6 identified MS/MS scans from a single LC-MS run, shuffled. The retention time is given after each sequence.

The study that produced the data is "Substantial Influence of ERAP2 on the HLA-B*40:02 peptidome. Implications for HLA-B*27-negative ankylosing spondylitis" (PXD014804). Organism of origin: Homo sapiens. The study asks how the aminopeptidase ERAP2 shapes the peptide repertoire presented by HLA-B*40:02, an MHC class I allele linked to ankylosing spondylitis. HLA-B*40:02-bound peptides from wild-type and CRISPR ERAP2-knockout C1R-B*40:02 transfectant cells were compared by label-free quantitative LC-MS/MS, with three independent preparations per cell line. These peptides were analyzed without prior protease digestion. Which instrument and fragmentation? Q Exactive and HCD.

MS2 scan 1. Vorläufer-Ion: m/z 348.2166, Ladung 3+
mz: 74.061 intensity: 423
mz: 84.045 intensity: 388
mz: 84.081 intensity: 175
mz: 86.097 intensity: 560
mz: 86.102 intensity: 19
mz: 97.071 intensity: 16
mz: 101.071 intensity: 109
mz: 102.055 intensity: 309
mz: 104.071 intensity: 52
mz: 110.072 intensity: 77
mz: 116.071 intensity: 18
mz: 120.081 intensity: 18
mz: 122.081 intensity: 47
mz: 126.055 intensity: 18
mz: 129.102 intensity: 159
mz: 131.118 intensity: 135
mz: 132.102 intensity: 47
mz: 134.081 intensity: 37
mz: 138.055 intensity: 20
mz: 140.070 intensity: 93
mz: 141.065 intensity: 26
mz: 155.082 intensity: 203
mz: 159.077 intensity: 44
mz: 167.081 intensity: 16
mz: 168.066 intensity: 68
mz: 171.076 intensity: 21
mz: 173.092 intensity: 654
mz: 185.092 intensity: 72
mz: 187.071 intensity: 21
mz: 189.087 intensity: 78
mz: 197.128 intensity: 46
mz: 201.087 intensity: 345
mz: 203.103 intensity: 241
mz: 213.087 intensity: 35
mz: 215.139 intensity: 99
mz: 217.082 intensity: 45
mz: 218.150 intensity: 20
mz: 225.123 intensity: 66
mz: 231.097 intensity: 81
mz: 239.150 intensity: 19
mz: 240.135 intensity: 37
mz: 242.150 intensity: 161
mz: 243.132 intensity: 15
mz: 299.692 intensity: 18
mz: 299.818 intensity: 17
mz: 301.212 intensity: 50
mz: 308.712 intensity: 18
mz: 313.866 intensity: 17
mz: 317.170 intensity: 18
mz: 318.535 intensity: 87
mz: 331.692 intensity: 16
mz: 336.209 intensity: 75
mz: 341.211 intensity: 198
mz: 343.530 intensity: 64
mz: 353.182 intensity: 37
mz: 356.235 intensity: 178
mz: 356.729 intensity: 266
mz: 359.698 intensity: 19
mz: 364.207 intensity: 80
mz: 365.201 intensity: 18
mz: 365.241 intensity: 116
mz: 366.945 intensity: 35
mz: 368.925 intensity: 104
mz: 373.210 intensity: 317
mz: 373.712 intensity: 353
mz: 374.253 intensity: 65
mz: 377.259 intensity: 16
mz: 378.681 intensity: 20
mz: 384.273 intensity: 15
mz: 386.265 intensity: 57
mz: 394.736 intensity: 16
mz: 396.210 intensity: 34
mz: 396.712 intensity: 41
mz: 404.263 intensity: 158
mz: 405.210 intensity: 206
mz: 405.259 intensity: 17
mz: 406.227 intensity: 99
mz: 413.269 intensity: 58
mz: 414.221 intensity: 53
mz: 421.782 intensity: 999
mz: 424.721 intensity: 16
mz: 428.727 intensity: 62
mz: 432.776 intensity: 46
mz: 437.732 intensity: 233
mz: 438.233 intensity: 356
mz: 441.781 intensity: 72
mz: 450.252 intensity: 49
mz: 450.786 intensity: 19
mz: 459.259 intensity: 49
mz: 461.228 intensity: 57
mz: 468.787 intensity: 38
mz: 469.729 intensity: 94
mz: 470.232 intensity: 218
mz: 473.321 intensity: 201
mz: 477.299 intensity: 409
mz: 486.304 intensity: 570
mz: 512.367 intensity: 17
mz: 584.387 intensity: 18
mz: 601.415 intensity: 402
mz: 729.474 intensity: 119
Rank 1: AELQKVRKA (99%)
Marked peaks: 218.15 y2, 374.25 y3, 473.32 y4, 601.42 y5, 301.21 y5^2, 729.47 y6, 365.24 y6^2, 421.78 y7^2, 486.30 y8^2, 201.09 b2, 477.30 b8^2, 584.39 y5-NH3, 356.73 y6-NH3^2, 413.27 y7-NH3^2, 468.79 b8-NH3^2, 173.09 a2, 215.14 int EL-CO, 225.12 int EL-H2O, 242.15 int LQ, 243.13 int EL, 384.27 int KVR, 512.37 int KVRK, 84.05 immonium E-H2O, 84.08 immonium K-NH3, 86.10 immonium L/I, 101.07 immonium Q, 102.06 immonium E
Eluted at 15.8 min

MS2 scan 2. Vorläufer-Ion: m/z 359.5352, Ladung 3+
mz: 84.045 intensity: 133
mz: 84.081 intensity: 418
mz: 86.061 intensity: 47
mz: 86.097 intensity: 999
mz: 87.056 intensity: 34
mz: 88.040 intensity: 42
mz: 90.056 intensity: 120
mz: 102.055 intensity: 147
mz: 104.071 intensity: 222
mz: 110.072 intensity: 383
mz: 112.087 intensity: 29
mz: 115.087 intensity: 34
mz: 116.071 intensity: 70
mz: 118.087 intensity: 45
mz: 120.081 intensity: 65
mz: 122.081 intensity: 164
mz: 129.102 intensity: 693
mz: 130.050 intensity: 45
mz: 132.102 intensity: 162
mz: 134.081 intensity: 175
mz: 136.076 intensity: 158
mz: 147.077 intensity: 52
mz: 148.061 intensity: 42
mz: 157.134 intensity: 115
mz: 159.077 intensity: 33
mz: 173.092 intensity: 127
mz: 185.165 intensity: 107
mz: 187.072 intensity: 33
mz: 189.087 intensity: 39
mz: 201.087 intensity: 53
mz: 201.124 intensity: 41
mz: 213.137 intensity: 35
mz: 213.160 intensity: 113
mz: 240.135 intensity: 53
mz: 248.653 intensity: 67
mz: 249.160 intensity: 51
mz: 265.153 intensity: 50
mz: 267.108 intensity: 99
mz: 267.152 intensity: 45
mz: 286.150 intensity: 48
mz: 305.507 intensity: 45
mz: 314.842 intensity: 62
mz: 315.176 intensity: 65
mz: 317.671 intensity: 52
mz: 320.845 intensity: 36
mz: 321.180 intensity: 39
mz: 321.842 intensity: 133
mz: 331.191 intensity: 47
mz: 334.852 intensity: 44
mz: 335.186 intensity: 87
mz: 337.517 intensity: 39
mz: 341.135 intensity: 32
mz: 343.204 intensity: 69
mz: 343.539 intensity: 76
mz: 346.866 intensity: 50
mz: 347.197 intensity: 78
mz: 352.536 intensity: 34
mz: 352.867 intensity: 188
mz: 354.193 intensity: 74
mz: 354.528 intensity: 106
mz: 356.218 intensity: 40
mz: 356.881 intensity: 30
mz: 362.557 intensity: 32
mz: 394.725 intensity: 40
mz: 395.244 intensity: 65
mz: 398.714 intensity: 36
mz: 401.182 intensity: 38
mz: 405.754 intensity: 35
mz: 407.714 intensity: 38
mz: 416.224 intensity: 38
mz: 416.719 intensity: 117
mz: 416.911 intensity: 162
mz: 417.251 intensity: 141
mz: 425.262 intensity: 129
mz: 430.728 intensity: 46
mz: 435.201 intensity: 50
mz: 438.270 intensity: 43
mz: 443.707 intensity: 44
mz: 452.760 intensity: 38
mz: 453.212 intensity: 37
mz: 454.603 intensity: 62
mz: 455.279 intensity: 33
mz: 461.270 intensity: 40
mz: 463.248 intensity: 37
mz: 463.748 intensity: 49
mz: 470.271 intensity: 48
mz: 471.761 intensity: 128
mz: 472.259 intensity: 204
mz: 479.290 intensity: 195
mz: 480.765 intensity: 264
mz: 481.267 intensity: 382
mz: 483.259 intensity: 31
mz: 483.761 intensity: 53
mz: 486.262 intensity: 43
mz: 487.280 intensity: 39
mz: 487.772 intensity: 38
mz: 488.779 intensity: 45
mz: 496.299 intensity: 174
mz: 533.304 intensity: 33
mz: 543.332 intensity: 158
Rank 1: HEVSKAHRL (90%)
Marked peaks: 132.10 y1, 425.26 y3, 213.14 y3^2, 496.30 y4, 248.65 y4^2, 356.22 y6^2, 405.75 y7^2, 470.27 y8^2, 267.11 b2, 453.21 b4, 240.14 y4-NH3^2, 461.27 y8-H2O^2, 435.20 b4-H2O, 317.67 b6-H2O^2, 84.05 immonium E-H2O, 84.08 immonium K-NH3, 86.10 immonium L/I, 102.06 immonium E, 110.07 immonium H, 112.09 immonium R-NH3
Eluted at 10.7 min

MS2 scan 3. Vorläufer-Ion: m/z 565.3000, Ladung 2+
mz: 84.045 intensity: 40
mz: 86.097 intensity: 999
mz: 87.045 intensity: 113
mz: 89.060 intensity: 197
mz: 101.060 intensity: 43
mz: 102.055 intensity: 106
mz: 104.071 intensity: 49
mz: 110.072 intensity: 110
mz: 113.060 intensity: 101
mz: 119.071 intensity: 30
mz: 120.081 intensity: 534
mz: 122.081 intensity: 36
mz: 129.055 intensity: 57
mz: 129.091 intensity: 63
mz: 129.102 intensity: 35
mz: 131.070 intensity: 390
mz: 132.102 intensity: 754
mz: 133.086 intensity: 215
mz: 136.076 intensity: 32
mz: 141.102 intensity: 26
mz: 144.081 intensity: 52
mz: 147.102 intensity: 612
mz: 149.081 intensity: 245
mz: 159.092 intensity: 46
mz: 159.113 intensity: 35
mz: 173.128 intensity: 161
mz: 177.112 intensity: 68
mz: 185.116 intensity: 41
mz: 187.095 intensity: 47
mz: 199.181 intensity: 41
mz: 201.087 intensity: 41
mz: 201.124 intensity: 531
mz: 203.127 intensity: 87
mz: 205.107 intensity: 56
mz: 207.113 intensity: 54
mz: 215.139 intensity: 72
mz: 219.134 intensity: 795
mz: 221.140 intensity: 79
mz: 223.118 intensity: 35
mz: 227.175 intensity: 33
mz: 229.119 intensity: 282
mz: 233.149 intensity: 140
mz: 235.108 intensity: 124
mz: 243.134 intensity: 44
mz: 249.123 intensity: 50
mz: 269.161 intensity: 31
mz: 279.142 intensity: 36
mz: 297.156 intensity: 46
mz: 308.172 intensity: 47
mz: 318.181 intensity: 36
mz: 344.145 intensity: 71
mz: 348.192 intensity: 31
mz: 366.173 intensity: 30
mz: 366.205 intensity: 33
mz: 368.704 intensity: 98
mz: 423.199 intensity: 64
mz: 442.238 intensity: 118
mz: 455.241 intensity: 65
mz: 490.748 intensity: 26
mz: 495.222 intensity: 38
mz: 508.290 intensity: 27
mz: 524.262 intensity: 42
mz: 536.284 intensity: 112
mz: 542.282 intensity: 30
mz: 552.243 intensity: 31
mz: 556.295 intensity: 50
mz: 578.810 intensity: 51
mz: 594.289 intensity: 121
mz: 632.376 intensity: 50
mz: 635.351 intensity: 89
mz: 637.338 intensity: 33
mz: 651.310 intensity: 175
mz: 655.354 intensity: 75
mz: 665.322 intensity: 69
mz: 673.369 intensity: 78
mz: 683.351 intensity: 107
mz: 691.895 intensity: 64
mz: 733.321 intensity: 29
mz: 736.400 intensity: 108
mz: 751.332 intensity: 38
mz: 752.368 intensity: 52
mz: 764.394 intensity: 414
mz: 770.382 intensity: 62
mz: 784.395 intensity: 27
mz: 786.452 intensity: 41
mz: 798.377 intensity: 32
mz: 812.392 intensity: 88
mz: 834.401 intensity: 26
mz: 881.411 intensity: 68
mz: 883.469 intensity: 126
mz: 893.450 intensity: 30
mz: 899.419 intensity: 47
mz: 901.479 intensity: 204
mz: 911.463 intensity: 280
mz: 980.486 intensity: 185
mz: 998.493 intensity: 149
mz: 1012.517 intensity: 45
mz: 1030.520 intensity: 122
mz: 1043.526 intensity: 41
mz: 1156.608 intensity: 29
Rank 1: VEDIHGLFSL (99%)
Marked peaks: 132.10 y1, 219.13 y2, 366.21 y3, 673.37 y6, 786.45 y7, 901.48 y8, 1030.52 y9, 229.12 b2, 344.15 b3, 594.29 b5, 651.31 b6, 764.39 b7, 911.46 b8, 998.49 b9, 348.19 y3-H2O, 655.35 y6-H2O, 883.47 y8-H2O, 442.24 y8-H2O^2, 1012.52 y9-H2O, 893.45 b8-H2O, 980.49 b9-H2O, 490.75 b9-H2O^2, 201.12 a2, 736.40 a7, 556.30 prec-H2O^2, 207.11 int FS-CO, 235.11 int FS, 308.17 int IHG, 318.18 int GLF, 423.20 int DIHG, 455.24 int HGLF, 495.22 int EDIH, 84.05 immonium E-H2O, 86.10 immonium L/I, 102.06 immonium E, 110.07 immonium H, 120.08 immonium F
Eluted at 93.1 min

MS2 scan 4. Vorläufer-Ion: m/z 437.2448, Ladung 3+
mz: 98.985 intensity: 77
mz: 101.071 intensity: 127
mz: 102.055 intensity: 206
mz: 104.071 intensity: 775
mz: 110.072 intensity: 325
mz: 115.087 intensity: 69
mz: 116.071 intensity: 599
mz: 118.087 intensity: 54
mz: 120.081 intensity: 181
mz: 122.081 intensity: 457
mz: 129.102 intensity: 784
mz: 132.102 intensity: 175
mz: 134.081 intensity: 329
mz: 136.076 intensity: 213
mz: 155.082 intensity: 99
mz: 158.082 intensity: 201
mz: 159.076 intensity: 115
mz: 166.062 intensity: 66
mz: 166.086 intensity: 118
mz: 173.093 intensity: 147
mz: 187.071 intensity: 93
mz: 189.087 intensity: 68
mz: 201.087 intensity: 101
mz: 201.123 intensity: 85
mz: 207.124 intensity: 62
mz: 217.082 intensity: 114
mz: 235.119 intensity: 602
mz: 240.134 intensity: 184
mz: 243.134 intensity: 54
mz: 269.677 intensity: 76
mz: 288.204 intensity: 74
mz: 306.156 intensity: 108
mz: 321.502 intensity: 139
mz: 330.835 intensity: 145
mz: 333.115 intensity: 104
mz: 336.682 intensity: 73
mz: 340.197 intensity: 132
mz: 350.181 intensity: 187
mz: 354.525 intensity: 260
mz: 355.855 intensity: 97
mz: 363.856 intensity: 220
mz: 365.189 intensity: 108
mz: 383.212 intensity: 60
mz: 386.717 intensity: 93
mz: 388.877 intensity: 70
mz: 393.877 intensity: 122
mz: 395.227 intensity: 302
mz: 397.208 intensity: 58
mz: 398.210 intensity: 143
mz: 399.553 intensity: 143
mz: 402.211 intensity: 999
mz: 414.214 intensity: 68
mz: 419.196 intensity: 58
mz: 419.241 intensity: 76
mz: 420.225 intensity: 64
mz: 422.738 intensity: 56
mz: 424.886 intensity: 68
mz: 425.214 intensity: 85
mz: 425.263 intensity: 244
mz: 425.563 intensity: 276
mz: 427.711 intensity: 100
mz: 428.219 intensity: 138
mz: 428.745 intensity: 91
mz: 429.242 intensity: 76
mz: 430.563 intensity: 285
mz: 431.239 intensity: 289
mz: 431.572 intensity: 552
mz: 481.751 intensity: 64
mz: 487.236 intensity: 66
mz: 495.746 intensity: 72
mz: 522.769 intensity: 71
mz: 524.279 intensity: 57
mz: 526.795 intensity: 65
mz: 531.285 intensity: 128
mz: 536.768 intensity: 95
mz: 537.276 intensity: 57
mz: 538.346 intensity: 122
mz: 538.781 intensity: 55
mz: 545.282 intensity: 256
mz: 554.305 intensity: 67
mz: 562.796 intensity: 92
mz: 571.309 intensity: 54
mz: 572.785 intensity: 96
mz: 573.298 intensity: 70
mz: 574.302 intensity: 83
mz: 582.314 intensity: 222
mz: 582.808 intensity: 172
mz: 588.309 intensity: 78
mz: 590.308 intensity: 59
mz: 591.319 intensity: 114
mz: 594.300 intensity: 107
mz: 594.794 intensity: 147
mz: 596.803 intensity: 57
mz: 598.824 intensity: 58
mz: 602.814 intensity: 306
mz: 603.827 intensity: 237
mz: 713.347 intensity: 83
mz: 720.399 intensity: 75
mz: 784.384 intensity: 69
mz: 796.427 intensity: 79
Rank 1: KEKQEEIHRI (99%)
Marked peaks: 132.10 y1, 288.20 y2, 425.26 y3, 538.35 y4, 269.68 y4^2, 796.43 y6, 526.80 y8^2, 591.32 y9^2, 582.31 y9-H2O^2, 582.81 y9-NH3^2, 240.13 b2-H2O, 431.24 prec-H2O^3, 431.57 prec-NH3^3, 101.07 immonium Q, 102.06 immonium E, 110.07 immonium H
Eluted at 20.2 min

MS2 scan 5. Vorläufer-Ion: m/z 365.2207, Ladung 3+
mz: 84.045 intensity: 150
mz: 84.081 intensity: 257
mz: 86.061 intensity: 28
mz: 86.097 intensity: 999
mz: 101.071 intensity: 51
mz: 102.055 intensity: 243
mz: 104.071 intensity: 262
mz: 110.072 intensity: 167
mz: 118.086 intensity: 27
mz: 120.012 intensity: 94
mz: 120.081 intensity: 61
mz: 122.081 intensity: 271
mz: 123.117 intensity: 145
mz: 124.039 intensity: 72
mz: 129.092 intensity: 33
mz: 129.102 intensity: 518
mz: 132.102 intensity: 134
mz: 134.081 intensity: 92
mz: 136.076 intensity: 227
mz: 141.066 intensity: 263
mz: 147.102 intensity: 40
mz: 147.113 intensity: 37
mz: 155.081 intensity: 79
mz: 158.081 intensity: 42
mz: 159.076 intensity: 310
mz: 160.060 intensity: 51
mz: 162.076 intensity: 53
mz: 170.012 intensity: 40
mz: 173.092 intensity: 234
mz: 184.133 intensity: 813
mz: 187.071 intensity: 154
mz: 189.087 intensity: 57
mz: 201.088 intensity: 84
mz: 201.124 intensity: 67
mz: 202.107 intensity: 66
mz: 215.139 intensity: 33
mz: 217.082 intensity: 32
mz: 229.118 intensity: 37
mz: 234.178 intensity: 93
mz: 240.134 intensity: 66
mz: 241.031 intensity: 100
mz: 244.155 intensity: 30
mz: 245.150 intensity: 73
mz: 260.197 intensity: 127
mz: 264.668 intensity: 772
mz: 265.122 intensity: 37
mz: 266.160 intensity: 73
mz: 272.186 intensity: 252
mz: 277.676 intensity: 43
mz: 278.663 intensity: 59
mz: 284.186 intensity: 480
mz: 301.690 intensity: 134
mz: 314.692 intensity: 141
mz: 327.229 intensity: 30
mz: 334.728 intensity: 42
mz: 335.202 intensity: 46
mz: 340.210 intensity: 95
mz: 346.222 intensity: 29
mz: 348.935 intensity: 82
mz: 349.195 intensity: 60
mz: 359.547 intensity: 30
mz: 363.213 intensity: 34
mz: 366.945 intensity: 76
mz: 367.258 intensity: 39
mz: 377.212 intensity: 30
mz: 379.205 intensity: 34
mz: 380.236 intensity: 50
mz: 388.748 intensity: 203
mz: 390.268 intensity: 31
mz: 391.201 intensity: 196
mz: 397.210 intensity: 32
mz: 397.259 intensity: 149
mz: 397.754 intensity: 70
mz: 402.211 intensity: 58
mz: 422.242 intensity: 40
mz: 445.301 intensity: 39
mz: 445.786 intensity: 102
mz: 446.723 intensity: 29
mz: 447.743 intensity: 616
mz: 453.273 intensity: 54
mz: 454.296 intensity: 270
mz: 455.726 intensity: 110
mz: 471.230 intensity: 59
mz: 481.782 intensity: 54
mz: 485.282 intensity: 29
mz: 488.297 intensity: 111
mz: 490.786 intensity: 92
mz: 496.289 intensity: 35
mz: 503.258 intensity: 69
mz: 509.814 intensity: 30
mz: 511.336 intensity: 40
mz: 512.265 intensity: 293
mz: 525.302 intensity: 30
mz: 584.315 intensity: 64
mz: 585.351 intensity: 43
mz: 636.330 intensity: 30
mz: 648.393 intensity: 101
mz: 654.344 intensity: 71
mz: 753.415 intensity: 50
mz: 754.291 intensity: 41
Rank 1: GEQRLIHKI (99%)
Marked peaks: 132.10 y1, 260.20 y2, 397.26 y3, 390.27 y6^2, 454.30 y7^2, 187.07 b2, 471.23 b4, 584.32 b5, 481.78 b8^2, 445.79 y7-NH3^2, 509.81 y8-H2O^2, 159.08 a2, 359.55 prec-NH3^3, 511.34 int QRLI, 84.05 immonium E-H2O, 84.08 immonium K-NH3, 86.10 immonium L/I, 101.07 immonium Q, 102.06 immonium E, 110.07 immonium H
Eluted at 32.1 min

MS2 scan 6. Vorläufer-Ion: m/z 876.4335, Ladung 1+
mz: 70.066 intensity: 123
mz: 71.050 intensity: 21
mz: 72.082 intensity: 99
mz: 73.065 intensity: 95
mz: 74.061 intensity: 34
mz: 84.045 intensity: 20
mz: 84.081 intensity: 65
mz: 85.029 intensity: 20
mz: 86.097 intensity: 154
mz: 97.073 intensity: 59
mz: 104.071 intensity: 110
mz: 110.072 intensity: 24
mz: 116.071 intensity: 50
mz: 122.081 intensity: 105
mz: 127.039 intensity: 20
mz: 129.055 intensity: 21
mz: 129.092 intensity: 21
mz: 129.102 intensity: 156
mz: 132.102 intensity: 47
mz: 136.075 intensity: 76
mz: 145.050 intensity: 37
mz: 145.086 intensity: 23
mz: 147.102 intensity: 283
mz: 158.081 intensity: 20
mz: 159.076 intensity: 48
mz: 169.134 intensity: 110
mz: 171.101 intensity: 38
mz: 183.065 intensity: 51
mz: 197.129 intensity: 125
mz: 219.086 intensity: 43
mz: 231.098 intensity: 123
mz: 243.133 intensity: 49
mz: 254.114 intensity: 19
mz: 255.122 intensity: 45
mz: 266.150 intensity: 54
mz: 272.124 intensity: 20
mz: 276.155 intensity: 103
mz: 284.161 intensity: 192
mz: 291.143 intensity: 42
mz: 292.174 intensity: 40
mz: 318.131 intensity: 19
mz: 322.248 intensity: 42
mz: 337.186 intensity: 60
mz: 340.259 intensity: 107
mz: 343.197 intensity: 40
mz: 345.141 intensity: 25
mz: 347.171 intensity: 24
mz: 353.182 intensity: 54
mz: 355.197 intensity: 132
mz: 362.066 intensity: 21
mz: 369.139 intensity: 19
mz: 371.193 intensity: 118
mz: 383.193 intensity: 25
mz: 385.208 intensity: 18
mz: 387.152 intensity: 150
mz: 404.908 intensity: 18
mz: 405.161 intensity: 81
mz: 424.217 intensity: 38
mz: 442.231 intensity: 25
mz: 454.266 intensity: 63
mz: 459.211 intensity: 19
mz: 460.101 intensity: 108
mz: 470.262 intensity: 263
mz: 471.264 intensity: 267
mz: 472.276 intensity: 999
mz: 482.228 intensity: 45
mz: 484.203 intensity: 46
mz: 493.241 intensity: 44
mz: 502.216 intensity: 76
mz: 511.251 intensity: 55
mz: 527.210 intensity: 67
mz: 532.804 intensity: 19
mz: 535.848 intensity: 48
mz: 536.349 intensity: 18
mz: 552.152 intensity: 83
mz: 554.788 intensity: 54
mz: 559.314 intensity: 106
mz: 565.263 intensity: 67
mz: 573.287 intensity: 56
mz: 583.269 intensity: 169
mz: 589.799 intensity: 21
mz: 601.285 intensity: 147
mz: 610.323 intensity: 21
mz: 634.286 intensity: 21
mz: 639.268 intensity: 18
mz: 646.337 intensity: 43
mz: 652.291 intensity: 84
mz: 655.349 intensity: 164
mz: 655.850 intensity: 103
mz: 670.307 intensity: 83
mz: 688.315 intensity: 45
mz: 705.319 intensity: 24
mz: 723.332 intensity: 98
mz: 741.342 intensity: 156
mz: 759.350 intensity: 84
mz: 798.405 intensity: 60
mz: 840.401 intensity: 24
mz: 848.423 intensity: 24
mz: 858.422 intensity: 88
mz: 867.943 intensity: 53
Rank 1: TESSPVSAV (99%)
Marked peaks: 276.16 y3, 472.28 y5, 559.31 y6, 646.34 y7, 231.10 b2, 318.13 b3, 405.16 b4, 502.22 b5, 601.29 b6, 688.32 b7, 759.35 b8, 454.27 y5-H2O, 387.15 b4-H2O, 484.20 b5-H2O, 583.27 b6-H2O, 670.31 b7-H2O, 741.34 b8-H2O, 74.06 a1, 573.29 a6, 858.42 prec-H2O, 254.11 int SSP-H2O, 266.15 int SPV-H2O, 272.12 int SSP, 284.16 int SPV, 355.20 int PVSA, 371.19 int SSPV, 70.07 immonium P, 72.08 immonium V, 84.05 immonium E-H2O
Eluted at 44.1 min